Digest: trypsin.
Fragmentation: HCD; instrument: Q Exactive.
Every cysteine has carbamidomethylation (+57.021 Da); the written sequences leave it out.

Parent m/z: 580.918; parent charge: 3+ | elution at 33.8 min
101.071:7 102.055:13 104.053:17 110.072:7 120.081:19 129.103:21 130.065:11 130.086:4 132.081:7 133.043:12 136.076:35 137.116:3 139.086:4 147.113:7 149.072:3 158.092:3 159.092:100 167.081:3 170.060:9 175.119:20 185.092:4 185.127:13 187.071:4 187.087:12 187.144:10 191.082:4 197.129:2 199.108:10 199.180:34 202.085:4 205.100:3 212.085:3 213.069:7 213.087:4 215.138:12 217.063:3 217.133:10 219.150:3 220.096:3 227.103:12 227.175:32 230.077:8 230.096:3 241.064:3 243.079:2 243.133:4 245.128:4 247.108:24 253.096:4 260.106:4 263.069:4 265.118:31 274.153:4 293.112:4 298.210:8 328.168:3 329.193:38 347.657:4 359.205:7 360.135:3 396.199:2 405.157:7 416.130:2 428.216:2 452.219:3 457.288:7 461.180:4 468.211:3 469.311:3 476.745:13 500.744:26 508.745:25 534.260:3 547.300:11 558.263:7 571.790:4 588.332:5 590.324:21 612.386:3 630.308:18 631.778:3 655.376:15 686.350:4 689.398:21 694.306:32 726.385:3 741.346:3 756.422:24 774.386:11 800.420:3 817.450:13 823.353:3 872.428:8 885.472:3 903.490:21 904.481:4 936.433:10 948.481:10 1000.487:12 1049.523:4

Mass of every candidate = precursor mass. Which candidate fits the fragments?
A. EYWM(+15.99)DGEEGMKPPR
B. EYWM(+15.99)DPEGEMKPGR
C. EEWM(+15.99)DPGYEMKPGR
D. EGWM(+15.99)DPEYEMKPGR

Pick B, EYWM(+15.99)DPEGEMKPGR. b and y ions matched: 6 for A, 11 for B, 4 for C and 5 for D.

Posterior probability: 99%
Explained peaks:
| m/z | ion |
|---|---|
| 102.055 | a1 |
| 104.053 | imm. M |
| 136.076 | imm. Y |
| 158.092 | y1-NH3 |
| 159.092 | imm. W |
| 175.119 | y1 |
| 265.118 | a2 |
| 293.112 | b2 |
| 329.193 | y3 |
| 452.219 | y8 2+ |
| 457.288 | y4 |
| 461.180 | b3-H2O |
| 500.744 | y9 2+ |
| 558.263 | y10 2+ |
| 588.332 | y5 |
| 631.778 | y11 2+ |
| 774.386 | y7 |
| 1000.487 | y9 |